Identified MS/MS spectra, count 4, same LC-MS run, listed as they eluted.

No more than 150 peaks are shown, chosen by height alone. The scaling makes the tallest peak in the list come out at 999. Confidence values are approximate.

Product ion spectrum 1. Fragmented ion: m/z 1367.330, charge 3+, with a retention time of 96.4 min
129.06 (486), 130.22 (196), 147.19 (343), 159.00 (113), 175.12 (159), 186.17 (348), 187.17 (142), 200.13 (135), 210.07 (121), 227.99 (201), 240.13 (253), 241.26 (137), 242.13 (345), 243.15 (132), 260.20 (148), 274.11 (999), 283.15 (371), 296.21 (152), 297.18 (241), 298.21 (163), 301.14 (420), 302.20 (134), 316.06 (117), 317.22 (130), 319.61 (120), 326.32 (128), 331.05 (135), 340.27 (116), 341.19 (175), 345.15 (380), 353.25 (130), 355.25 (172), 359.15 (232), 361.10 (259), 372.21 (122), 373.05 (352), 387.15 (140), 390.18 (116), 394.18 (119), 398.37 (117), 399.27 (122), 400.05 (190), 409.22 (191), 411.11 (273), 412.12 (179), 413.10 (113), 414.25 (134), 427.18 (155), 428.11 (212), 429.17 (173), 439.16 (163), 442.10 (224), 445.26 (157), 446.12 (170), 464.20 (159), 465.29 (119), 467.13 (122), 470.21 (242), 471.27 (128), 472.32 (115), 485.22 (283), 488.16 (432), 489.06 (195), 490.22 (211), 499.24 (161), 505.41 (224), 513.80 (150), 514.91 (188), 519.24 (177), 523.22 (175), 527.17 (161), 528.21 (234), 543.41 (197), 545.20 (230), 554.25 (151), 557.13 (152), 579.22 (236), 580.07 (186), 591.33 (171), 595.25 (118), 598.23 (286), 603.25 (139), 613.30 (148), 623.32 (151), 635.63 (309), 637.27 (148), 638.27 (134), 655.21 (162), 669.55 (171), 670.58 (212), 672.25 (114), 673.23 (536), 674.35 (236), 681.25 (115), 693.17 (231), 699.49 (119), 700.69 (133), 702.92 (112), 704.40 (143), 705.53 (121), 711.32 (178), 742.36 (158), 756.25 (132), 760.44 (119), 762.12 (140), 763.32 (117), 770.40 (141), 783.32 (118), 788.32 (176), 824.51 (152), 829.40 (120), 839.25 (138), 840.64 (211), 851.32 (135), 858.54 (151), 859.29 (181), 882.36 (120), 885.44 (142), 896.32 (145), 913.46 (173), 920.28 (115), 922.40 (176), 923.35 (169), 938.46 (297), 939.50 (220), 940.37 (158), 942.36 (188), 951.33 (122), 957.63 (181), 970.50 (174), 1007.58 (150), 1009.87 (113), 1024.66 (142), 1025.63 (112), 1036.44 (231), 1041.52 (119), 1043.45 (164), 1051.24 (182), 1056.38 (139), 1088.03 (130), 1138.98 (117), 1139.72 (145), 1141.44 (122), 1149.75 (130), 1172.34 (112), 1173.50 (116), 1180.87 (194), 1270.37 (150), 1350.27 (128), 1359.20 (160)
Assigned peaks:
147.19,y(1)
260.20,y(2)
361.10,y(3)
490.22,y(4)
591.33,y(5)
704.40,y(6)
851.32,y(7)
922.40,y(8)
1359.20,y(24)^2+
159.00,b(2)
274.11,b(3)
373.05,b(4)
488.16,b(5)
545.20,b(6)
673.23,b(7)
770.40,b(8)
635.63,b(14)^2+
129.06,y(1)-H2O
242.13,y(2)-H2O
345.15,a(4)
674.35,b(7) 13C
First choice: TGDVDGKPAAGGMLLQVMPAQNAQAEDFDHLAM(ox)LTETIK
Confidence: 90%
Other contenders: TGDVDGKPAAGGMLLQVM(ox)PAQNAQAEDFDHLAMLTETIK (confidence 5%)
PTMs: oxidation on M33 | Formula: C175H283N47O60S3 | Intensity explained: 23%

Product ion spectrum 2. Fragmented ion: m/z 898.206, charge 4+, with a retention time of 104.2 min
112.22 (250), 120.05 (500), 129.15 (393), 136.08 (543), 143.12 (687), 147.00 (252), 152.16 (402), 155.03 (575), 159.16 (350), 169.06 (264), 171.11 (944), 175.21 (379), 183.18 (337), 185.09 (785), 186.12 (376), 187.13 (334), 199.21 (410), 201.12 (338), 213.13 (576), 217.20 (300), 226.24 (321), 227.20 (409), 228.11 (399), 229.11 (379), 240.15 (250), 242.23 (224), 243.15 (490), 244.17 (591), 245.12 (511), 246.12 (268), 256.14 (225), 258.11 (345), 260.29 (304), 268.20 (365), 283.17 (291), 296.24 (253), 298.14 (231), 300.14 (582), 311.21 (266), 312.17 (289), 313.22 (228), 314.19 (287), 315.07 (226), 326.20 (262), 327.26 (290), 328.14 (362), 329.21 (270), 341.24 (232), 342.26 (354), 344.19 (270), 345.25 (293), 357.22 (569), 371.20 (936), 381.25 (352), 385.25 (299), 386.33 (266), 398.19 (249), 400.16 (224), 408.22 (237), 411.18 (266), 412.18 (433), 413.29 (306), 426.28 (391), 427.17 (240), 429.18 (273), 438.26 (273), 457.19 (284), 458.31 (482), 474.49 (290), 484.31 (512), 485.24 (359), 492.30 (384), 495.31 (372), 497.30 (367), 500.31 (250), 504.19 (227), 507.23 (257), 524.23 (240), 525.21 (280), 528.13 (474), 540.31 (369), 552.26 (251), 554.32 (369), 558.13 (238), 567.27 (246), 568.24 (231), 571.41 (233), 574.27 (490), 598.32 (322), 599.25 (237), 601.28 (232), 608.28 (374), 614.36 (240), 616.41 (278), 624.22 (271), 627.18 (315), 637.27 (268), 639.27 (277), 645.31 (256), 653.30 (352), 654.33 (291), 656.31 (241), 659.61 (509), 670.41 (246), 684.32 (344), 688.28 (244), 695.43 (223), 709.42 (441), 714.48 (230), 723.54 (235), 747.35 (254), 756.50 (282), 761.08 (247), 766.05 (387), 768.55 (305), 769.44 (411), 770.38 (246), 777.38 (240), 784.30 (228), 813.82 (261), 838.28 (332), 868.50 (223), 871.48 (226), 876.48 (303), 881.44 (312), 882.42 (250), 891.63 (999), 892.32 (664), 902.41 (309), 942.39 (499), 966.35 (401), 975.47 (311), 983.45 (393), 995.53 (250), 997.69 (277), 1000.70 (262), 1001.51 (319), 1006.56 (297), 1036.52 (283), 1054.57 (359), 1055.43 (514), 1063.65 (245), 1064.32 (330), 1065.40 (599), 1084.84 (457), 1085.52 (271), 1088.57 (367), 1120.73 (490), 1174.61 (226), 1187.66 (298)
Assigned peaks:
147.00,y(1)
260.29,y(2)
574.27,y(5)
1174.61,y(12)
891.63,y(17)^2+
1063.65,y(20)^2+
171.11,b(2)
300.14,b(3)
371.20,b(4)
484.31,b(5)
598.32,b(6)
983.45,b(10)
1054.57,b(11)
129.15,y(1)-H2O
242.23,y(2)-H2O
143.12,a(2)
1036.52,b(11)-H2O or y(30)^3+
120.05,imm(F)
136.08,imm(Y)
First choice: AVEAINAGQEAVVVLDQTPFYAESGGQVGDKGELK
Confidence: 90%
PTMs: none | Formula: C157H249N41O55 | Intensity explained: 18%

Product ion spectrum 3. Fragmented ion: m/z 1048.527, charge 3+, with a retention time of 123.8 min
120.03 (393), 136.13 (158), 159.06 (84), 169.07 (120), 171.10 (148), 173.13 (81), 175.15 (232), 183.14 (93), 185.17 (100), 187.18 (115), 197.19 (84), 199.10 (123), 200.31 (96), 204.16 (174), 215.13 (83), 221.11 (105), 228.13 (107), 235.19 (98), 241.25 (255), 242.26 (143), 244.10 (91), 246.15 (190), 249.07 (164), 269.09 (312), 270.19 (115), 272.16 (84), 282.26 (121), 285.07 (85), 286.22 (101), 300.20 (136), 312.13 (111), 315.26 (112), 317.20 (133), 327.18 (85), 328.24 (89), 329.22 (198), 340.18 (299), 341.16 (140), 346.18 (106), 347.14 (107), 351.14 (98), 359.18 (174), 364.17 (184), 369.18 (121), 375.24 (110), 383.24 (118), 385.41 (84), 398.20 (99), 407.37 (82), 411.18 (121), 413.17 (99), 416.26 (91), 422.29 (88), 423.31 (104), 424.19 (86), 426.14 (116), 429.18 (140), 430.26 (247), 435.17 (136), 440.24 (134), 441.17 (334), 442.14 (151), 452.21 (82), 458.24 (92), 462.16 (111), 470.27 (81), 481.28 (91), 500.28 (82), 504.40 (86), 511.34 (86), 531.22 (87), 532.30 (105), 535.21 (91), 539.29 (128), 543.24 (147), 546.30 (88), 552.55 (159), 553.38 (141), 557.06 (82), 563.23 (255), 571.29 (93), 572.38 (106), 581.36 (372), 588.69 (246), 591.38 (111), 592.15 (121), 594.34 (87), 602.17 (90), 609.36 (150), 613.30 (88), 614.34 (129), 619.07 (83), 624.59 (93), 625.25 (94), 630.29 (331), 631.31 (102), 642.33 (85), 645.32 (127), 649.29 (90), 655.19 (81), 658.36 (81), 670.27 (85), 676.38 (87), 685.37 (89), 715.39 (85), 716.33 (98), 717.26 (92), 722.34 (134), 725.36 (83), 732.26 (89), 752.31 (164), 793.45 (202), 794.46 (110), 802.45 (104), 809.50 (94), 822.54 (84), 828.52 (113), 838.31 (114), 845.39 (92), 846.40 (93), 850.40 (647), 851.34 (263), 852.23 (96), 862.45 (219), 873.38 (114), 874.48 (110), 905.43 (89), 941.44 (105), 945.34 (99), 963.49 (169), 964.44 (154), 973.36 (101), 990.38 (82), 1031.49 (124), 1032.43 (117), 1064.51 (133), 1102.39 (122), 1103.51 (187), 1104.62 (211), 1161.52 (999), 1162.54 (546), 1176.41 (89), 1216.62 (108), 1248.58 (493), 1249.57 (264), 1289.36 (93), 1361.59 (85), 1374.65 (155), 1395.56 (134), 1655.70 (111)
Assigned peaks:
175.15,y(1)
246.15,y(2)
359.18,y(3)
430.26,y(4)
630.29,y(6)
793.45,y(7)
850.40,y(8)
963.49,y(9)
1064.51,y(10)
1161.52,y(11)
581.36,y(11)^2+
249.07,b(2)
364.17,b(3)
435.17,b(4)
563.23,b(5)
990.38,b(9)
228.13,y(2)-H2O
716.33,b(7)-H2O
973.36,b(9)-NH3
1102.39,b(10)-NH3
221.11,a(2)
1374.65,a(13)
862.45,b(8) or y(17)-H2O^2+
1248.58,y(12) or b(24)-H2O^2+
120.03,imm(F)
136.13,imm(Y)
631.31,y(6) 13C
794.46,y(7) 13C
851.34,y(8) 13C
1162.54,y(11) 13C
First choice: FTDAQGNQQEGIITSGTFSPTLGYSIALAR
Confidence: 99%
PTMs: none | Formula: C138H215N37O47 | Intensity explained: 35%

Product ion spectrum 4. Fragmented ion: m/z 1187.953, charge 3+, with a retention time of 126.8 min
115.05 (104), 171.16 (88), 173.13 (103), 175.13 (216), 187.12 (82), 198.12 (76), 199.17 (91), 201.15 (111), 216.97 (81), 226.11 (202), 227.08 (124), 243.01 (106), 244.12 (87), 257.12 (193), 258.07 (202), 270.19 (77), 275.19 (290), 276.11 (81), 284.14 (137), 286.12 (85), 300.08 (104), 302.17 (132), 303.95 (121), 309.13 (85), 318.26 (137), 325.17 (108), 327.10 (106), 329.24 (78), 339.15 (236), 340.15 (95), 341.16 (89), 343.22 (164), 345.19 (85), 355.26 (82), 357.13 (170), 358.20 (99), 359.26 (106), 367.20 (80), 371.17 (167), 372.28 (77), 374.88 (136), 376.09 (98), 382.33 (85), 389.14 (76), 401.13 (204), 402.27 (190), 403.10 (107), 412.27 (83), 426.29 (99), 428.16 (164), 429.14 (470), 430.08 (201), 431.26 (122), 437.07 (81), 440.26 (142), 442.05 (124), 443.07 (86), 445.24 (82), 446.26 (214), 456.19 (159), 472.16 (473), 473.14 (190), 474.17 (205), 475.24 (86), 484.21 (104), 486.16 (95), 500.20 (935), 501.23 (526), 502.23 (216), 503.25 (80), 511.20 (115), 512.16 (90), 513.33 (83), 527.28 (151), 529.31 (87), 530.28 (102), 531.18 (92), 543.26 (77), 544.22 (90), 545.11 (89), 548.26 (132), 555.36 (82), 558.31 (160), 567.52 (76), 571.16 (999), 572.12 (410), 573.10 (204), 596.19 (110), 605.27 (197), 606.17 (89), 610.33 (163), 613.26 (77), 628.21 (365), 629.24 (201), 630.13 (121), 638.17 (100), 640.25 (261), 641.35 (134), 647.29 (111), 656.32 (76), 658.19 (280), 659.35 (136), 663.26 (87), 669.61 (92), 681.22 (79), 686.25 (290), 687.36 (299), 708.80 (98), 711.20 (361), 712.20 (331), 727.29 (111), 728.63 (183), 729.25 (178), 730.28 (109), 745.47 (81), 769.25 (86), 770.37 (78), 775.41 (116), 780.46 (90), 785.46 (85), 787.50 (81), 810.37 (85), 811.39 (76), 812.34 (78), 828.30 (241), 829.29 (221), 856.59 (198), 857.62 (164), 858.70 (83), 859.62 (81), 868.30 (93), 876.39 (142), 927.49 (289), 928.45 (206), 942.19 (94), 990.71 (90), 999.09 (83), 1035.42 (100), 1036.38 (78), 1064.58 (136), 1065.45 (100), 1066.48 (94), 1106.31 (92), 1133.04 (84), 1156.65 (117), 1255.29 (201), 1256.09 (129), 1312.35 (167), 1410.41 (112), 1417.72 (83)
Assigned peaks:
175.13,y(1)
501.23,y(4)
558.31,y(5)
686.25,y(7)
785.46,y(8)
927.49,y(10)
1064.58,y(11)
429.14,b(4)
500.20,b(5)
571.16,b(6)
658.19,b(7)
729.25,b(8)
828.30,b(9)
484.21,y(4)-NH3
711.20,b(8)-H2O
810.37,b(9)-H2O
472.16,a(5)
543.26,a(6)
257.12,y(2)-NH3 or b(2)-H2O
502.23,y(4) 13C
572.12,b(6) 13C
659.35,b(7) 13C
730.28,b(8) 13C
928.45,y(10) 13C
1065.45,y(11) 13C
First choice: (pyro)-QYGPAASAVILPQLTSQNVTFDNVHAAVGAGVQVR
Confidence: 99%
PTMs: cyclisation to pyroglutamate on the N-terminus | Formula: C158H249N45O49 | Intensity explained: 32%

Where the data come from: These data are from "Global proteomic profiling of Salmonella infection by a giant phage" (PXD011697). Organism of origin: Salmonella phage SPN3US. Sample conditions: material: cells; medium: M9CA medium with glucose. The enzyme used for digestion was trypsin. The peptides were measured on Orbitrap Fusion Lumos. Fragment m/z values are accurate only to about 0.5.